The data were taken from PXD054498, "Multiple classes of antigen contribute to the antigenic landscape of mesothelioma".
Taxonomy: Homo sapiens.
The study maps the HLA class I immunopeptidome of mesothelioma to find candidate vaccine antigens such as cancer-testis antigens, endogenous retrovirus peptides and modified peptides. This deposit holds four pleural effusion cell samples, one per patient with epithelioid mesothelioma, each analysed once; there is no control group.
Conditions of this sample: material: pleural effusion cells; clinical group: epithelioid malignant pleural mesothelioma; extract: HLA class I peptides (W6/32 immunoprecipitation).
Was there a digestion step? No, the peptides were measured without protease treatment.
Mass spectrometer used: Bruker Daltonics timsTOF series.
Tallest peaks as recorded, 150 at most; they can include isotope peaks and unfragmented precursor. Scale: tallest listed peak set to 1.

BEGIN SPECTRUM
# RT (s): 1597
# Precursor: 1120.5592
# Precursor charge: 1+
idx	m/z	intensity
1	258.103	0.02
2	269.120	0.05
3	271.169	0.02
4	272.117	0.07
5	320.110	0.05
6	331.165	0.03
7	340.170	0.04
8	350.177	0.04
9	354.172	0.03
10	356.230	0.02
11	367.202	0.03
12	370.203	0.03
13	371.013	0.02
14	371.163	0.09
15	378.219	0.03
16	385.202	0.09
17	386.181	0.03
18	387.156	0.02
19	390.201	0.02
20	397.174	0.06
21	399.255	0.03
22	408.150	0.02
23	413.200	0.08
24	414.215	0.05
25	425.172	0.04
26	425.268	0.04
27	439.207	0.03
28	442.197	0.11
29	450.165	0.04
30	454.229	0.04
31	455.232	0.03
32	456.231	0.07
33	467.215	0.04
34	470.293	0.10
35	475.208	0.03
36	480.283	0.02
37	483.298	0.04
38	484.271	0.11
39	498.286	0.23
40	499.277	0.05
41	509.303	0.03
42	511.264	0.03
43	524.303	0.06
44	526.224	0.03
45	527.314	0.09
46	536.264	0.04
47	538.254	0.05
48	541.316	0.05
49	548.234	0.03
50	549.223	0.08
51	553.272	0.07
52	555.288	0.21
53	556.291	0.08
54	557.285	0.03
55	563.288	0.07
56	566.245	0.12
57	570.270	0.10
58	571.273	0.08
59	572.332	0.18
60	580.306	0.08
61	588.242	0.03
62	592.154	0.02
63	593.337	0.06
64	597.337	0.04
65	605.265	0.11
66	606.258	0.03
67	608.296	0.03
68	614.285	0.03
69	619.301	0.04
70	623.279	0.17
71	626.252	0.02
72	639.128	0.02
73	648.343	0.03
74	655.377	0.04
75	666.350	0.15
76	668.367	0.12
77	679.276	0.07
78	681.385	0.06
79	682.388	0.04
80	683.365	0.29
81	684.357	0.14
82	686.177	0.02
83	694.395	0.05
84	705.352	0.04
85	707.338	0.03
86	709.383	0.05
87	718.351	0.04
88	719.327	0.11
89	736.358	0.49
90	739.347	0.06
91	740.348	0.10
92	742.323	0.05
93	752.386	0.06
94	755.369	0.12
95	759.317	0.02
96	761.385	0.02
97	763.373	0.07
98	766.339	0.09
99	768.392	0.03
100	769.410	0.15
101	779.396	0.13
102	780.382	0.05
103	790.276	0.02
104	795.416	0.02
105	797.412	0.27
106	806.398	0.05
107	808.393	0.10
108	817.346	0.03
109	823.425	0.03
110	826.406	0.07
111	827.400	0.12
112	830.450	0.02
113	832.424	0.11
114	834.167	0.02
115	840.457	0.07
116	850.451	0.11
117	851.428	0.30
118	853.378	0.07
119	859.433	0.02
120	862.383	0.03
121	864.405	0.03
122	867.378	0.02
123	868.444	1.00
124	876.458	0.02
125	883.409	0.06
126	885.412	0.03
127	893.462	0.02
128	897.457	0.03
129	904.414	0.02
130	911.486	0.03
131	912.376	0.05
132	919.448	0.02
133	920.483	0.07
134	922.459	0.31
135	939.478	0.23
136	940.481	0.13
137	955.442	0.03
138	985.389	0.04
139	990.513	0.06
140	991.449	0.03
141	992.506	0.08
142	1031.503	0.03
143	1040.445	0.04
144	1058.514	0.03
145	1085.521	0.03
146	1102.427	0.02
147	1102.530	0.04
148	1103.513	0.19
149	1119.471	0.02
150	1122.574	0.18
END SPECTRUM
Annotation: 566.245 y5; 623.279 y6 +G; 736.358 y7 +L; 920.483 y9 +AI; 272.117 b3 +AEA; 385.202 b4 +I; 498.286 b5 +L; 683.365 b7 +GQ; 797.412 b8 +N; 868.444 b9 +A; 939.478 b10 +A; 549.223 y5-NH3; 606.258 y6-NH3; 719.327 y7-NH3; 832.424 y8-NH3; 1031.503 y10-H2O; 480.283 b5-H2O; 666.350 b7-NH3; 779.396 b8-H2O; 780.382 b8-NH3; 850.451 b9-H2O; 851.428 b9-NH3; 922.459 b10-NH3; 470.293 a5; 655.377 a7; 769.410 a8; 840.457 a9; 911.486 a10; 1102.530 parent-H2O; 1103.513 parent-NH3; 371.163 internal GQNA; 684.357 b7 isotope; 940.481 b10 isotope
Match: AEAILGQNAAY (very strong, 99%)
Modifications: none
Chemical formula: C49H77N13O17
Calculated mass: 1119.5560 Da
Error: -3.7 ppm
Cleavages seen: 9 of 10
Taxon: Homo sapiens
Precursor neutral mass: 1119.552 Da
Order not shown by the fragments: A1-E2